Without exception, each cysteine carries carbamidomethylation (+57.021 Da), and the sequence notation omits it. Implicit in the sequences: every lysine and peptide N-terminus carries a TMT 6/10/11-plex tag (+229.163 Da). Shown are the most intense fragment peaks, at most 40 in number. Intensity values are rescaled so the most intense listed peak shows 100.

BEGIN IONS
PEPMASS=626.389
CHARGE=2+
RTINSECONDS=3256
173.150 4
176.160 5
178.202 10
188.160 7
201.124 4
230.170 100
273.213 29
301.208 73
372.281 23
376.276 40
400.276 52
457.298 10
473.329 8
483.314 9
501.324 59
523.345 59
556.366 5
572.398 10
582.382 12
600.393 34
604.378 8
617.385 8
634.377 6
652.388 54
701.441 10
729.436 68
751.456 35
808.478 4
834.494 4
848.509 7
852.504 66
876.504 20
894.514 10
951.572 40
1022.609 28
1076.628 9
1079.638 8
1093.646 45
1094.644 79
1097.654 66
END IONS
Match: AVTVEFK (confidence 0.99)
Matched intensity: 74%
Cleavages seen: 6 of 6
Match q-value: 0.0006
Protein: SEC24 homolog D, COPII coat complex component (Sec24d, Q6NXL1)
Position in protein: 726-732
Neutral mass: 1250.763 Da
Residues whose order the peaks leave open: none
Fragment assignments: 201.12: internal-VT | 230.17: cleaved tag | 273.21: a1 | 301.21: b1 | 372.28: a2 | 376.28: y1 | 400.28: b2 | 473.33: a3 | 483.31: b3-H2O | 501.32: b3 | 523.35: y2 | 572.40: a4 | 582.38: b4-H2O | 600.39: b4 | 617.39: parent-H2O(2+) | 634.38: y3-H2O | 652.39: y3 | 701.44: a5 | 729.44: b5 | 751.46: y4 | 834.49: y5-H2O | 848.51: a6 | 852.50: y5 | 876.50: b6 | 951.57: y6

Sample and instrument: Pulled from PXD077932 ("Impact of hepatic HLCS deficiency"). Sampled organism(s): Mus musculus. Experimental condition: run type: fraction series; material: liver; genotype: Hlcs floxed; time: 24 h fasted; tmt mix: eGFP-injected control and iCre-injected Hlcs liver knockout; fraction: 8. The protease here was trypsin. MS instrument: Orbitrap Fusion Lumos | fragmentation: HCD.